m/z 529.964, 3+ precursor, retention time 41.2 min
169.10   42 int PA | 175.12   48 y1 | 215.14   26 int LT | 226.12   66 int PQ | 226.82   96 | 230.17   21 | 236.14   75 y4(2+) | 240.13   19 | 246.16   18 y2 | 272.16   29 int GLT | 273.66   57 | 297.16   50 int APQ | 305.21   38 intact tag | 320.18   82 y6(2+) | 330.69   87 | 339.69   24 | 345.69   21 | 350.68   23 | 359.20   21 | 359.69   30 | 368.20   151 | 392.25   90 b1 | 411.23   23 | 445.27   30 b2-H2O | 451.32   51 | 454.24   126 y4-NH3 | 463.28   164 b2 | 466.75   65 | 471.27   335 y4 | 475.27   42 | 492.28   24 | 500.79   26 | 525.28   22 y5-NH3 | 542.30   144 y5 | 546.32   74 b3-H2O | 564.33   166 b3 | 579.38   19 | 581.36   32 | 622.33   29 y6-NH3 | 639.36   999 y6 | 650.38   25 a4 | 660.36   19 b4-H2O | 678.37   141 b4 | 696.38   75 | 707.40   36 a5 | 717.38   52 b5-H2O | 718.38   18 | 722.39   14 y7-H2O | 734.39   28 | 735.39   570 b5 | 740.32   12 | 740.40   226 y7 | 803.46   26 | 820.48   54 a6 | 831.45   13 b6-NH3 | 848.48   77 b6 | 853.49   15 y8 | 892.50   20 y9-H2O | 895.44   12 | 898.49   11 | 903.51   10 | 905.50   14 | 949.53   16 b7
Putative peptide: (tmtpro)-SATNGLTPAPQAR
Confidence in the match: 99%
Formula: C61[13C]7H115N19[15N]2O22
Monoisotopic mass: 1586.8701 Da
Matched intensity: 79%
Bonds covered: 11 of 12
Residues whose order the peaks leave open: P10-Q11

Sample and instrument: Protease for the digest: trypsin. Mass spectrometer used: Orbitrap Fusion Lumos.